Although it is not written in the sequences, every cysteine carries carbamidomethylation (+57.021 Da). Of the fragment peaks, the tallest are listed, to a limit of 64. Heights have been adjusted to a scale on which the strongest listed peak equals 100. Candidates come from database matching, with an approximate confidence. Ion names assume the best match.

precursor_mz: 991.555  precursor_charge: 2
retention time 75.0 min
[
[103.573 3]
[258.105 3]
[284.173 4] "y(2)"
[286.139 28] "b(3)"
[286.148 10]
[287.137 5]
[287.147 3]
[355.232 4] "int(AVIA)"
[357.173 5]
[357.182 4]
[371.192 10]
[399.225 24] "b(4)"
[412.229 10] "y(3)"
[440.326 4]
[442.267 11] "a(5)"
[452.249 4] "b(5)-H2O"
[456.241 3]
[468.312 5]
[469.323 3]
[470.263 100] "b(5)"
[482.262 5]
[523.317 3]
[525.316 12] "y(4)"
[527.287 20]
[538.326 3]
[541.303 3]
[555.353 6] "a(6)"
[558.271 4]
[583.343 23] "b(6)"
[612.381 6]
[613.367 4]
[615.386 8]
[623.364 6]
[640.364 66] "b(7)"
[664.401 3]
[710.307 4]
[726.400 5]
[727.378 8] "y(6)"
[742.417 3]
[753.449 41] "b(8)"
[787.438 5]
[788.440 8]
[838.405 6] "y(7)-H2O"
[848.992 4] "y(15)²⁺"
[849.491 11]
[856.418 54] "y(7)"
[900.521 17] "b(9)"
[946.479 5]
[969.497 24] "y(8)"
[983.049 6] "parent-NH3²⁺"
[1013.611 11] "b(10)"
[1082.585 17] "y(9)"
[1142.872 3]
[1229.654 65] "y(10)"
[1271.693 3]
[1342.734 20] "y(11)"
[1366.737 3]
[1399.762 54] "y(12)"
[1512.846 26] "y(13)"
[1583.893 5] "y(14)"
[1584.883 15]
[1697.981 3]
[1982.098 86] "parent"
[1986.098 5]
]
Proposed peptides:
1. DAVIALGIFLIESDLQHK (firm)
Molecular formula: C91H148N22O27; Calculated monoisotopic mass: 1981.0884 Da; Explained intensity: 79%; Protein's organism: Homo sapiens; Neutral mass: 1981.095 Da; Stretches of unproven order: D1-V3, S13-D14, H17-K18

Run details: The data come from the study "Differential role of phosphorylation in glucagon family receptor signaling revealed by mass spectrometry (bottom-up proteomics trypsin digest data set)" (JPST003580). Sample from Homo sapiens. Conditions of this sample: strain: FreeStyle 293-F; material: cells; treatment: vehicle (DMSO); time: 10 min. Digest: trypsin.